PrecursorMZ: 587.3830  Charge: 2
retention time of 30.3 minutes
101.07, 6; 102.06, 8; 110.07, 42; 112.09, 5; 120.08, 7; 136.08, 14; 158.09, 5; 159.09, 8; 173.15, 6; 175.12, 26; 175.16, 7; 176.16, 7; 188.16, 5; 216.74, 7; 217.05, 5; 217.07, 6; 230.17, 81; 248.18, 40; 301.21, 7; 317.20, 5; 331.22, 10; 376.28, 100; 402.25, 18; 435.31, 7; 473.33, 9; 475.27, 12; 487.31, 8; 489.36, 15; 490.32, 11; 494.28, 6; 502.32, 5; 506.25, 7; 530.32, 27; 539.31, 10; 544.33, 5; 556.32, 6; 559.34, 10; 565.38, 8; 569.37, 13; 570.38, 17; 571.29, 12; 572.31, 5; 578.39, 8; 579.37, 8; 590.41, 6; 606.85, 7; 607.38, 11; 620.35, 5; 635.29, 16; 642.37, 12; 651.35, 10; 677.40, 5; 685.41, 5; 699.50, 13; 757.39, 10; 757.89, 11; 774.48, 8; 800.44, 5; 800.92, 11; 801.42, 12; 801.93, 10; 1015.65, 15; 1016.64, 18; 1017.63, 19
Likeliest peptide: [TMT6plex]-SGTPILK[TMT6plex] (very strong, 98%)
Formula: C48[13C]8H98N10[15N]2O14
Calculated mass: 1172.7535 Da
Precursor error: -1.7 ppm
Explained intensity: 27%
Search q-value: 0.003
Source protein: Serine/threonine-protein kinase 35 (Stk35, A6HQ70)
Measured neutral mass: 1172.751 Da
Peak labels: cleaved tag at 230.17, b1 at 317.20, y1 at 376.28, b3 at 475.27, y2 at 489.36, b5 at 685.41, y4 at 699.50

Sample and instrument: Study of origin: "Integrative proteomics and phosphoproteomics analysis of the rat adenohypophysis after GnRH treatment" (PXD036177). Organism: Rattus norvegicus. Recorded for this sample: material: adenohypophysis; multiplexed conditions: negative control and GnRH (gonadorelin) treated. Digested with trypsin. Instrument = Q Exactive HF; fragmentation = HCD.